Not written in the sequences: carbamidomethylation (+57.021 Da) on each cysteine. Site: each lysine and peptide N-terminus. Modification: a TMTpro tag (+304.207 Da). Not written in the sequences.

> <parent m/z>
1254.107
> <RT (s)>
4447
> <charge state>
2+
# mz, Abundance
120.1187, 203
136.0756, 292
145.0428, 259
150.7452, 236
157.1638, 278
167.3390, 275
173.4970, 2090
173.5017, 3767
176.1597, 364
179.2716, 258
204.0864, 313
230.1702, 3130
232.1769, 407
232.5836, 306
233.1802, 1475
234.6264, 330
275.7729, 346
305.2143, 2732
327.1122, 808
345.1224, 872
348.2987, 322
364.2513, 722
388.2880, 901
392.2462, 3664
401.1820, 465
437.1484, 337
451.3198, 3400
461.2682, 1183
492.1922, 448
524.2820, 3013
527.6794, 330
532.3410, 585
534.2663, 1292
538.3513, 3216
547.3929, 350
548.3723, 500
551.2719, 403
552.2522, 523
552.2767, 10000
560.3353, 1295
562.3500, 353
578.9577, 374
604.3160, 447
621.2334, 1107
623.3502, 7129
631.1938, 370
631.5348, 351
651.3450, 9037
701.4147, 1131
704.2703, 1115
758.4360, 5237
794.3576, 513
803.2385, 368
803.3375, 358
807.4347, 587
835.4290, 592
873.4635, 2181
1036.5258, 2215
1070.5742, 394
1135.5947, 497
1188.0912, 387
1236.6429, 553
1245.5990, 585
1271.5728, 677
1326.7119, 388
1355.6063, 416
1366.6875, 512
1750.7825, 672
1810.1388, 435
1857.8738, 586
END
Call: SCVPSCFETVYDGYSK
Estimated confidence: 0.99
Chemical formula: C98[13C]14H169N21[15N]4O35S2 | Bond coverage: 12 of 15 | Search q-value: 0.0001 | Species: Rattus norvegicus
Peak identities: 552.2767: b2; 651.3450: b3; 623.3502: a3; 758.4360: y4; 392.2462: b1; 451.3198: y1; 538.3513: y2; 524.2820: a2; 305.2143: cleaved tag; 1036.5258: y6; 873.4635: y5; 534.2663: b2-18; 701.4147: y3; 621.2334: PSCFE internal; 345.1224: PSC internal; 327.1122: PSC-18 internal; 364.2513: a1; 1271.5728: b8; 835.4290: b5; 807.4347: a5; 1245.5990: precursor-17^2+; 1236.6429: y8; 1135.5947: y7; 492.1922: PSCF internal; 437.1484: CFE internal; 136.0756: imm Y

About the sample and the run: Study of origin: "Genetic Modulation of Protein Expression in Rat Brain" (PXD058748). Organism(s): Rattus norvegicus. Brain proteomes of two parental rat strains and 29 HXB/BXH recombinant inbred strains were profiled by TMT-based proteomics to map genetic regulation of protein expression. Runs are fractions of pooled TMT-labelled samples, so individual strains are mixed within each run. Conditions of this sample: material: whole brain. Proteolysis was carried out with trypsin. Spectra were acquired by HCD fragmentation; the instrument was Orbitrap Fusion.